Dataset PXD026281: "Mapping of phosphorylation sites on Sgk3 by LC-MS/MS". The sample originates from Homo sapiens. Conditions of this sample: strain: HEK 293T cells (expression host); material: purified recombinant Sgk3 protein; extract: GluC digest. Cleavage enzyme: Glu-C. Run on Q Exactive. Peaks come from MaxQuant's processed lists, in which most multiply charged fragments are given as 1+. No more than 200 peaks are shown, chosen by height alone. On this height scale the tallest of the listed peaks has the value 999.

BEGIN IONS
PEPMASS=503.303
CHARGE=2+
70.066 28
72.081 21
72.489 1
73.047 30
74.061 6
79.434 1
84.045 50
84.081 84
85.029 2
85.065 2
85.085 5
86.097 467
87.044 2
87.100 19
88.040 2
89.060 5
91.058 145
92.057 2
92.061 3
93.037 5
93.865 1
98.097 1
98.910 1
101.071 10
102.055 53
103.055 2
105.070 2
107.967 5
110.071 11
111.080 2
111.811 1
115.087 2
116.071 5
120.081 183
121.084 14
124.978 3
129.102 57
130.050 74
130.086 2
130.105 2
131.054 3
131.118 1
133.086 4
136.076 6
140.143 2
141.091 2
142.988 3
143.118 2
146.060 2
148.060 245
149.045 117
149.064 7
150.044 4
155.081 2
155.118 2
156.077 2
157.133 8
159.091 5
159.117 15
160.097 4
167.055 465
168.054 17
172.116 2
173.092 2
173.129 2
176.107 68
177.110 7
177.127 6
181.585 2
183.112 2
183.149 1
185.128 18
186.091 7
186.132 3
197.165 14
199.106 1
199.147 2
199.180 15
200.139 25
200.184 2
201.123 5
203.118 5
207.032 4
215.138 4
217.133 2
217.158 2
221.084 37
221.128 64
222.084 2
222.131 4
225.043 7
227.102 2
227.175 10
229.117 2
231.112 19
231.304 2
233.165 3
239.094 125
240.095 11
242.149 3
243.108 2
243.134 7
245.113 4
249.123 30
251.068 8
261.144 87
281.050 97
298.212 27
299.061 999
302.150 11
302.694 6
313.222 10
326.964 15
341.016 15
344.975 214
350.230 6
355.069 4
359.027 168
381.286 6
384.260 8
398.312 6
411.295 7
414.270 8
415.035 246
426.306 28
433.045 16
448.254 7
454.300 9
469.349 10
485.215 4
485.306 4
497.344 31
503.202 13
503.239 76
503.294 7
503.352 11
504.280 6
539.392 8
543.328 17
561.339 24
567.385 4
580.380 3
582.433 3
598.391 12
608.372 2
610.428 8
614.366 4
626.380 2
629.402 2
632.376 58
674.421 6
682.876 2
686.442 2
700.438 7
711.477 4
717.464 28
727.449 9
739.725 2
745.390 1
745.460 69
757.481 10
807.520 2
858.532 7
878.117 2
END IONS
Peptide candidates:
#1 FTAKIALLE: 99%
Mods: none | Molecular formula: C48H80N10O13 | Theoretical neutral mass: 1004.5906 Da | Explained intensity: 33% | Cleavages seen: 7 of 8 | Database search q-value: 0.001 | From protein: Radixin (RDX, P35241) | Protein positions: 424-432 | Species: Homo sapiens | Order taken from the database: F1-T2
Matched peaks:
  74.06 immonium T
  84.05 immonium E-H2O
  84.08 immonium K-NH3
  85.09 immonium K-NH3 iso1
  86.10 immonium L/I
  87.10 immonium L/I iso1
  102.06 immonium E
  120.08 immonium F
  121.08 immonium F iso1
  130.05 y1-H2O
  131.05 y1-H2O iso1
  148.06 y1
  149.06 y1 iso1
  221.13 a2
  222.13 a2 iso1
  231.11 b2-H2O
  243.13 y2-H2O
  249.12 b2
  261.14 y2
  298.21 internal IAL
  302.15 b3-H2O
  313.22 internal AKI
  384.26 internal AKIA
  411.30 internal IALL
  414.27 internal TAKI
  426.31 internal KIAL
  448.25 b4
  543.33 b5-H2O
  561.34 b5
  614.37 b6-H2O
  632.38 b6
  686.44 y6
  717.46 a7
  727.45 b7-H2O
  745.46 b7
  757.48 y7